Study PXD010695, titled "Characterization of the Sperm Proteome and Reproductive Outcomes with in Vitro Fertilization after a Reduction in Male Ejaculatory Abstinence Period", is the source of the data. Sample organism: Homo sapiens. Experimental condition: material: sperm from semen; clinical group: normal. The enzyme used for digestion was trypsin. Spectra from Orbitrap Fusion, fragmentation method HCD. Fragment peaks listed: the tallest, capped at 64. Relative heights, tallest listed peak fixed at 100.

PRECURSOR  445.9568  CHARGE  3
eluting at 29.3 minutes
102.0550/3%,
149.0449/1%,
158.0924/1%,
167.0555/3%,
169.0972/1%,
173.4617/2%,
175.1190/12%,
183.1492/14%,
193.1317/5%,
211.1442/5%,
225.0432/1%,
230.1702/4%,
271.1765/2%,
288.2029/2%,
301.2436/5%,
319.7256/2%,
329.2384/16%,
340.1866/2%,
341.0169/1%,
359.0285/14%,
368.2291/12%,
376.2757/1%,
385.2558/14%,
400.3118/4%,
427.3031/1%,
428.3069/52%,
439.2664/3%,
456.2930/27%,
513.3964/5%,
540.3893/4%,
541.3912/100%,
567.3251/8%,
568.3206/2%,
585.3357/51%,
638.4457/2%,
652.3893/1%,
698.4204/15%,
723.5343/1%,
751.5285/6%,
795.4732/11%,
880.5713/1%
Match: (tmt)-VVLPIEAPIR (almost certain)
PTMs: a TMT 6/10/11-plex tag on the N-terminus
Molecular formula: C60[13C]4H111N14[15N]O15
Precursor error: -0.2 ppm
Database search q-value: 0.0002
Species: Homo sapiens
Order taken from the database: none
Peak annotations:
102.0550/3% [E immonium],
149.0449/1% [unknown],
158.0924/1% [y1-NH3],
167.0555/3% [unknown],
169.0972/1% [internal AP],
173.4617/2% [unknown],
175.1190/12% [y1],
183.1492/14% [internal LP-CO],
193.1317/5% [y3²⁺],
211.1442/5% [internal LP],
225.0432/1% [unknown],
230.1702/4% [whole tag],
271.1765/2% [y2-NH3],
288.2029/2% [y2],
301.2436/5% [a1],
319.7256/2% [unknown],
329.2384/16% [b1],
340.1866/2% [internal PIE],
341.0169/1% [unknown],
359.0285/14% [unknown],
368.2291/12% [y3-NH3],
376.2757/1% [unknown],
385.2558/14% [y3],
400.3118/4% [a2],
427.3031/1% [unknown],
428.3069/52% [b2],
439.2664/3% [y4-NH3],
456.2930/27% [y4],
513.3964/5% [a3],
540.3893/4% [unknown],
541.3912/100% [b3],
567.3251/8% [y5-H2O],
568.3206/2% [unknown],
585.3357/51% [y5],
638.4457/2% [b4],
652.3893/1% [unknown],
698.4204/15% [y6],
723.5343/1% [a5],
751.5285/6% [b5],
795.4732/11% [y7],
880.5713/1% [b6]